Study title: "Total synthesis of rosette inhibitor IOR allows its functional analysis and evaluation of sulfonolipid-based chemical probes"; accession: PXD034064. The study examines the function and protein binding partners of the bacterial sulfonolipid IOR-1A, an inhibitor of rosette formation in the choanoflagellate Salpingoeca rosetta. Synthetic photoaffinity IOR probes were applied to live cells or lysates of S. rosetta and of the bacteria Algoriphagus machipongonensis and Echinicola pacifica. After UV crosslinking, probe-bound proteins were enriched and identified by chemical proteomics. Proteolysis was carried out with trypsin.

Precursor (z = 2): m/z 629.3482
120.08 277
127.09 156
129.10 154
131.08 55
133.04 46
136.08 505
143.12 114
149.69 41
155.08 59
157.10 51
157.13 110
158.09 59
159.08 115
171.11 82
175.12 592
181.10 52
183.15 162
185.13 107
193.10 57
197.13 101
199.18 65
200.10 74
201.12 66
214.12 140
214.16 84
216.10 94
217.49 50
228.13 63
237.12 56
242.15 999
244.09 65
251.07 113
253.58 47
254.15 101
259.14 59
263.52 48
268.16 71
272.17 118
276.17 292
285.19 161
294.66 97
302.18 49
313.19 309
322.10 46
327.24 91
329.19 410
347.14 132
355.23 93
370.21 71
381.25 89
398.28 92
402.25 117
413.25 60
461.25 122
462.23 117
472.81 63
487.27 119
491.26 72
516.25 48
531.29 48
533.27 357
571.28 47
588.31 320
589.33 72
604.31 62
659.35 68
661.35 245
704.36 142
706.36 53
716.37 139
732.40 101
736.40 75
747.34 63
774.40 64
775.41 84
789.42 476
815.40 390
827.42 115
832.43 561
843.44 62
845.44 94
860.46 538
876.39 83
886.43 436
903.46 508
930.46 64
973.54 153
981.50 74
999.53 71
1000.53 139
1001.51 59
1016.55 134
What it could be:
#1 AGIIAGAK(carb)AGETR (90%)
Formula: C52H92N18O18
Explained intensity: 40%
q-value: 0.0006
From protein: Elongation factor 2 (PTSG_10759, F2UQA6)
Location: 43-55
Peak annotations: y1-NH3+ 158.09; y1+ 175.12; int(AGA) 200.10; a3+ 214.16; b3+ 242.15; y2-NH3+ 259.14; y2+ 276.17; int(IAGA) 313.19; a4+ 327.24; b4+ 355.23; y4+ 462.23; y5+ 533.27; y6+ 704.36; y7+ 775.41; y8-NH3+ 815.40; y8+ 832.43; y9-NH3+ 886.43; y9+ 903.46; y10-NH3+ 999.53; y10+ 1016.55